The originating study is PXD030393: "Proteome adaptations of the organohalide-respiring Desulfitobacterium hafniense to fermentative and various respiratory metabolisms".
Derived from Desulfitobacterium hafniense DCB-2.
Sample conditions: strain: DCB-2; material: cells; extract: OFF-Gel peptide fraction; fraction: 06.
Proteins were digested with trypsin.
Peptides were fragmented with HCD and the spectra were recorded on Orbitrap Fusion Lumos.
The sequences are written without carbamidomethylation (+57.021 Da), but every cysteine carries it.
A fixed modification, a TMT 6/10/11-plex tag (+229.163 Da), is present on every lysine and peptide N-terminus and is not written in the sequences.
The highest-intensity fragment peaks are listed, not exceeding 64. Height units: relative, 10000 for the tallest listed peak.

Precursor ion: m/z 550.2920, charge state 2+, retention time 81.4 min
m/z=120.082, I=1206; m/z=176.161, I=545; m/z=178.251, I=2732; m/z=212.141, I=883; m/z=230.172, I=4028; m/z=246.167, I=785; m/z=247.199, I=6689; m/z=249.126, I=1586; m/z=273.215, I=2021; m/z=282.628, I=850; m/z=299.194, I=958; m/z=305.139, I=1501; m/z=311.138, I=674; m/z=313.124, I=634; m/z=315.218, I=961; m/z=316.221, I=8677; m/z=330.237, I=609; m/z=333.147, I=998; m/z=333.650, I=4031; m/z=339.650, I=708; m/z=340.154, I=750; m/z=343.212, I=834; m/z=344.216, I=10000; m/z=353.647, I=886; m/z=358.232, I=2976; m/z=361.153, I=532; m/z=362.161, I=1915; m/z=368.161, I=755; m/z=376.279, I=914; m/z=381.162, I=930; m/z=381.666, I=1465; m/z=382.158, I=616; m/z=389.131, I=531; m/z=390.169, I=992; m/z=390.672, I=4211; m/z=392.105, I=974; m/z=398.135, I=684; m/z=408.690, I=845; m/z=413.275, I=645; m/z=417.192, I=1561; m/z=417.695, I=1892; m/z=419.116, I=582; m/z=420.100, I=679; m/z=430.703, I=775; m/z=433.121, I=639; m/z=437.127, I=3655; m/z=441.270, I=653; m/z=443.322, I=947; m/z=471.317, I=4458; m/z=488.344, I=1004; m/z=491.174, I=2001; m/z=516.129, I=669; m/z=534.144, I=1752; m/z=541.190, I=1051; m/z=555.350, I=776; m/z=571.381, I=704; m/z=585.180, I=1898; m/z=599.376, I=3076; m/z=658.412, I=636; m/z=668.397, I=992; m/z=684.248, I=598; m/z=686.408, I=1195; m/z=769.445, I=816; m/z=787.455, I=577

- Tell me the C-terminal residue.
  F, phenylalanine.

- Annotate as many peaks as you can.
  y2 at 313.124, b2 at 358.232, b3 at 471.317, b4 at 599.376, b5 at 686.408, b6 at 787.455, y2-64 at 249.126, b5-18 at 668.397, b6-18 at 769.445, a2 at 330.237, a3 at 443.322, a4 at 571.381, a5 at 658.412, Imm-F at 120.082, whole tag at 230.172

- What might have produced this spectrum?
  GALQSTM[+15.9949]F - 99%

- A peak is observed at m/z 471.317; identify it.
  The ion observed at m/z 471.317 is b3. It represents the first 3 residues (GAL), charge 1+.

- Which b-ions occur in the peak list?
  b2, b3, b4, b5 and b6.

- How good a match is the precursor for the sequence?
  The error is +10.2 ppm relative to the theoretical m/z of 550.2864.

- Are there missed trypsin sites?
  There are none.